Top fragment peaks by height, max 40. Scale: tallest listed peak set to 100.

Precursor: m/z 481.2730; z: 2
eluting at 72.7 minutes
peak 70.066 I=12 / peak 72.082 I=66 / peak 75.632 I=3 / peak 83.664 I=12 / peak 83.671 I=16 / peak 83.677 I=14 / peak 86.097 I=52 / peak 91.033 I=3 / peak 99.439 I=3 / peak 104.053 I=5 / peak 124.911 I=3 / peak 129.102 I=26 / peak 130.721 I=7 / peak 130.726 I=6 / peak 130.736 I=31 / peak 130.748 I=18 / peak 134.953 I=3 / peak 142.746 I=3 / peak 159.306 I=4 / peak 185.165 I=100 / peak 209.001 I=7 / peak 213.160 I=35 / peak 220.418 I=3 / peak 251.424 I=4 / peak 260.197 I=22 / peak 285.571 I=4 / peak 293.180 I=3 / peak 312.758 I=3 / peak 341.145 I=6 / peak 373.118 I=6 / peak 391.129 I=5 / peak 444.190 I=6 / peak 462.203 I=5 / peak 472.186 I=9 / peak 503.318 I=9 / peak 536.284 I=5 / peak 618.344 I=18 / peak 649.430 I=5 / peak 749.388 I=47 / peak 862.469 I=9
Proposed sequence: VLMDGSVKL 99%
Molecular formula: C42H76N10O13S; Monoisotopic mass: 960.5314 Da; Backbone bonds with an ion: 5 of 8; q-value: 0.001; Protein: Mitogen-activated protein kinase kinase kinase kinase 1 (MAP4K1, Q92918); Residues: 723-731; Protein's organism: Homo sapiens
Assignments: {"imm V": 72.082, "imm L/I": 86.097, "imm M": 104.053, "a2": 185.165, "b2": 213.160, "y2": 260.197, "int MDGS": 391.129, "y5": 503.318, "y6": 618.344, "y7": 749.388, "y8": 862.469}

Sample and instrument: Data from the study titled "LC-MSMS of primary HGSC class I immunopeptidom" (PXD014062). The sample originates from Homo sapiens. Tumor homogenized in CHAPS lysis buffer; MHC class I peptides immunoprecipitated with W6/32 antibody beads, dried; nano-LC C18 56-min gradient on Q Exactive HF, data-dependent top-20 MS/MS. Undigested sample; no protease applied. Mass spectrometer: Q Exactive HF.